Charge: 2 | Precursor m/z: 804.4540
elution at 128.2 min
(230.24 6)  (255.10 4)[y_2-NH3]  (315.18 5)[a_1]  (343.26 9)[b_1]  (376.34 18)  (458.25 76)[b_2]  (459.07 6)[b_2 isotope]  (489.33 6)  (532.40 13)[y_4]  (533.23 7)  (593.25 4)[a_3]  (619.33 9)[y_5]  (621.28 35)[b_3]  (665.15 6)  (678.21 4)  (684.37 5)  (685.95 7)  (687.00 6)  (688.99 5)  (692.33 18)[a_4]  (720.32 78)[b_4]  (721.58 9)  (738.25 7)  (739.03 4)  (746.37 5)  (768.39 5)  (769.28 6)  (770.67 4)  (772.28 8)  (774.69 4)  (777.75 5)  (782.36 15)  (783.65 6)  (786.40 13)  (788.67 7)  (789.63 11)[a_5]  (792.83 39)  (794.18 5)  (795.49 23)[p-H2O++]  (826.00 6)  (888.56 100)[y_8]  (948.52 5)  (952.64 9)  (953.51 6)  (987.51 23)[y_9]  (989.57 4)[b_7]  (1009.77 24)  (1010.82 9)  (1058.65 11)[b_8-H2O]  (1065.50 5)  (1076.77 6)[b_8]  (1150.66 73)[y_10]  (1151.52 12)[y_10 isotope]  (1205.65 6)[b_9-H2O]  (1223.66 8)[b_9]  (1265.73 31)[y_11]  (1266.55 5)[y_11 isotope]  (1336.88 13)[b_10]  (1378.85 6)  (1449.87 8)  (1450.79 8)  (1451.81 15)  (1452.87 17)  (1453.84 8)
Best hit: (+229.16)-LDYVPTASFLPR
Match confidence: 99%
Mods: a TMT 6/10/11-plex tag on the N-terminus
Formula: C73[13C]4H119N16[15N]O20
Mass error: +0.8 ppm
From protein: Protein FAN (PAPYR_5708, A0ABQ8UJC4)
Organism: Paratrimastix pyriformis
Order taken from the database: P5-A7, P11-R12

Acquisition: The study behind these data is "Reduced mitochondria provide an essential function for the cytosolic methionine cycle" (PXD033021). The sample comes from Paratrimastix pyriformis. The sample: material: cells; tmt channels: differential centrifugation subcellular fractions (LOPIT). Proteins were proteolysed with trypsin. Which instrument and fragmentation? Orbitrap Fusion and CID. Fragment tolerance: 0.5 m/z.